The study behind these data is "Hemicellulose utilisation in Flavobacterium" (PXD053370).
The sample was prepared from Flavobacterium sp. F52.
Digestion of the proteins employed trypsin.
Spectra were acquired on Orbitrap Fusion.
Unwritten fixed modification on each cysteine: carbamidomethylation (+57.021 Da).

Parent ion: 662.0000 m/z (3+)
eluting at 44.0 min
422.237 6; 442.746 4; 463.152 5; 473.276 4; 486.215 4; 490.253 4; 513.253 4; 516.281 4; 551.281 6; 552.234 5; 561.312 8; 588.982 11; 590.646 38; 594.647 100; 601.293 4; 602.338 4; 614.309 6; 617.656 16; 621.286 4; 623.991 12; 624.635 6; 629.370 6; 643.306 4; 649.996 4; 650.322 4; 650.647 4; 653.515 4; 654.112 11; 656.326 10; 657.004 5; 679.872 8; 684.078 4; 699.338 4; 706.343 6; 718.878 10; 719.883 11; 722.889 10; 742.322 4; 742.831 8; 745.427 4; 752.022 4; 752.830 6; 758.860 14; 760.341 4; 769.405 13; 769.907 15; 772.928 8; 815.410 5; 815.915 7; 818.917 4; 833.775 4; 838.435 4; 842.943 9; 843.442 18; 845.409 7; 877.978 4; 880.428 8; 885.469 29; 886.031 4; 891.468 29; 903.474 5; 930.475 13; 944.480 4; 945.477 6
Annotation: 422.237 (y4); 551.281 (y5); 880.428 (y8); 561.312 (y10^2); 718.878 (y13^2); 769.405 (y14^2); 842.943 (y15^2); 891.468 (y16^2); 594.647 (y16^3); 643.306 (b6-18); 601.293 (b11-18^2); 656.326 (parent-17^3); 769.907 (y14^2 M+1); 843.442 (y15^2 M+1)
Proposed peptides:
- DSPFTLSDLKDTLEGFAK, 90%
Cleavages seen: 8 of 17
Measured neutral mass: 1982.978 Da
Order taken from the database: D1-S2, L6-D8, L9-K10, D11-L13, G15-K18